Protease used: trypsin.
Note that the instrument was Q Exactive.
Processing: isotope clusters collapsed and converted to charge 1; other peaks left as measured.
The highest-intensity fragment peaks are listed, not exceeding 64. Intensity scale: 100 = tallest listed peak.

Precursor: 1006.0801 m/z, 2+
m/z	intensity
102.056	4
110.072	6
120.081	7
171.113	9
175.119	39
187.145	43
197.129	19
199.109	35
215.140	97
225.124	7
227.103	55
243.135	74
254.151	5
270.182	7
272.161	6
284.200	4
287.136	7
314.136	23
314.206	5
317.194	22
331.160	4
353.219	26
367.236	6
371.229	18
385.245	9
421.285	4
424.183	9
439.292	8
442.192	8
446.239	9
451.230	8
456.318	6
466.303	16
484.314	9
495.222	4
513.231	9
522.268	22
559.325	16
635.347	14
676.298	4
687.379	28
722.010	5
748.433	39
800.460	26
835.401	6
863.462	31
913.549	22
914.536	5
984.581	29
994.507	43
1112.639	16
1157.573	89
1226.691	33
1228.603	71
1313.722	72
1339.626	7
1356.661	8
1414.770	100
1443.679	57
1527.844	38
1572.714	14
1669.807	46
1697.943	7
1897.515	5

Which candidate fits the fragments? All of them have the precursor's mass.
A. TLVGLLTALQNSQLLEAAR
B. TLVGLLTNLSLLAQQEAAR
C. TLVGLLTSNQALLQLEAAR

Chosen: C (TLVGLLTSNQALLQLEAAR). Matched b and y ions stand at 13 for A, 11 for B and 18 for C.

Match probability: 99%
Assignments: 102.056 is imm E, 171.113 is internal GL, 175.119 is y1, 187.145 is a2, 197.129 is b2-18, 215.140 is b2, 225.124 is internal LE-18, 243.135 is internal LE, 270.182 is internal LVG, 284.200 is internal GLL, 314.206 is b3, 317.194 is y3, 353.219 is b4-18, 371.229 is b4, 385.245 is internal GLLT, 446.239 is y4, 456.318 is a5, 466.303 is b5-18, 484.314 is b5, 559.325 is y5, 687.379 is y6, 800.460 is y7, 913.549 is y8, 984.581 is y9, 1112.639 is y10, 1226.691 is y11, 1313.722 is y12, 1414.770 is y13, 1527.844 is y14, 1697.943 is y16